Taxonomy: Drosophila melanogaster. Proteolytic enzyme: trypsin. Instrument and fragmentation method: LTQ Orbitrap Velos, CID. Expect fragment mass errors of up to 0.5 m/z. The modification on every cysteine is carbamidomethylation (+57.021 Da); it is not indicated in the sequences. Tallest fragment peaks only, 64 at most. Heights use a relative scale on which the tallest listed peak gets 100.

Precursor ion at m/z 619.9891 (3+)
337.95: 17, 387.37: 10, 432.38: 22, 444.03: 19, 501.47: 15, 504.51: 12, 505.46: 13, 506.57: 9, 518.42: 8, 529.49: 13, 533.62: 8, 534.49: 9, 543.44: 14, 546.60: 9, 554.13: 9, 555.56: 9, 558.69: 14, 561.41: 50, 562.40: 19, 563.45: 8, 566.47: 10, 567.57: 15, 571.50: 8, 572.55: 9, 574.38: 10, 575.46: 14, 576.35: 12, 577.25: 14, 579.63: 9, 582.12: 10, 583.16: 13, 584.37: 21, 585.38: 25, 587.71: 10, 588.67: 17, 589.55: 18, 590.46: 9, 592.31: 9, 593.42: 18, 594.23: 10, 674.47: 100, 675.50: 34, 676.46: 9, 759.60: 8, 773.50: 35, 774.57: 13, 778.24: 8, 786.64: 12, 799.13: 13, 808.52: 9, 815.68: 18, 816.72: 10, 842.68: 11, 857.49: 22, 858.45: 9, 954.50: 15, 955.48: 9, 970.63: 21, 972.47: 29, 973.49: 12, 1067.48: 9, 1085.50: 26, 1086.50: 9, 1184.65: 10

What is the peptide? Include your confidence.
EVDRLEDDLVLEKER (99%)

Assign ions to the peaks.
y5 = 674.47 | y4 = 561.41 | y6 = 773.50 | y5 iso1 = 675.50 | b8 = 972.47 | b9 = 1085.50 | a5 = 585.38 | b7 = 857.49 | y3 = 432.38 | y7 2+ = 444.03 | y4 iso1 = 562.40 | y13 2+ = 815.68 | y5 2+ = 337.95 | b8-H2O = 954.50 | y8 2+ = 501.47 | b9 2+ or y4-H2O = 543.44 | y6 iso1 = 774.57 | b8 iso1 = 973.49 | b14 2+ = 842.68 | b10 = 1184.65 | b9 iso1 = 1086.50 | b9-H2O 2+ = 534.49 | b7 iso1 = 858.45 | b8-H2O iso1 = 955.48 | b13 2+ = 778.24

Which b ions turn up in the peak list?
b7, b8, b9, b10, b13 and b14.

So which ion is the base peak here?
m/z 674.47 is due to y5, that is, the last 5 residues (LEKER), charge 1+.

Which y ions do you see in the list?
y3, y4, y5, y6, y7, y8 and y13.